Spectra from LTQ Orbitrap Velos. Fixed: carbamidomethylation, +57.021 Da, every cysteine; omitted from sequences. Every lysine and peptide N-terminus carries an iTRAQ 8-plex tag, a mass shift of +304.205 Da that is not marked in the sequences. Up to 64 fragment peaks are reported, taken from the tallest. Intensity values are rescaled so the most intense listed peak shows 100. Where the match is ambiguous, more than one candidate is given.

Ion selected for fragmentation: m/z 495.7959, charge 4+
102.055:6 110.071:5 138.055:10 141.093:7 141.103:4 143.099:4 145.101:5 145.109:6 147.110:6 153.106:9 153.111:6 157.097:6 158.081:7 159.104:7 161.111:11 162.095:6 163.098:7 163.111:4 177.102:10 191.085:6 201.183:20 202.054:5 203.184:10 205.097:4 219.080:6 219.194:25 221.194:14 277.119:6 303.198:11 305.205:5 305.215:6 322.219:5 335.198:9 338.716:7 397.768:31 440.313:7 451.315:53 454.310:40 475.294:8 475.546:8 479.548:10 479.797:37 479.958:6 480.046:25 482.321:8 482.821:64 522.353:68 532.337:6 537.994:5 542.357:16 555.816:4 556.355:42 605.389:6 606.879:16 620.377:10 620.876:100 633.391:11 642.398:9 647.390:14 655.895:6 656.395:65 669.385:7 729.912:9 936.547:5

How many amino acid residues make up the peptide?
The peptide has 10 residues.

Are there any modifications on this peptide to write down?
Yes. Present: oxidation on M8.

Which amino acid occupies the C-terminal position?
K, lysine.

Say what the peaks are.
| m/z | ion |
|---|---|
| 102.06 | imm E |
| 177.10 | int GF-CO |
| 191.09 | int AM(+15.99)-CO |
| 205.10 | int GF |
| 219.08 | int AM(+15.99) |
| 277.12 | int FE |
| 303.20 | y3-CH4SO^2+ |
| 305.22 | whole tag |
| 335.20 | y3^2+ |
| 397.77 | b2^2+ |
| 451.32 | y1 |
| 454.31 | b3^2+ |
| 479.80 | precursor-CH4SO^4+ |
| 480.05 | precursor-CH4SO^4+ 13C |
| 482.82 | b4^2+ |
| 522.35 | y2 |
| 556.36 | b5^2+ |
| 605.39 | y3-CH4SO |
| 620.88 | b6^2+ |
| 647.39 | b7-H2O^2+ |
| 656.40 | b7^2+ |
| 669.39 | y3 |
| 729.91 | b8^2+ |

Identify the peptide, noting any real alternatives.
GKIGFEAM(+15.99)AK
Probability correct: 99%

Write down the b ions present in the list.
b2, b3, b4, b5, b6, b7 and b8.

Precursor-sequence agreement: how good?
Using the theoretical m/z of 495.7983, one obtains an error of -4.9 ppm.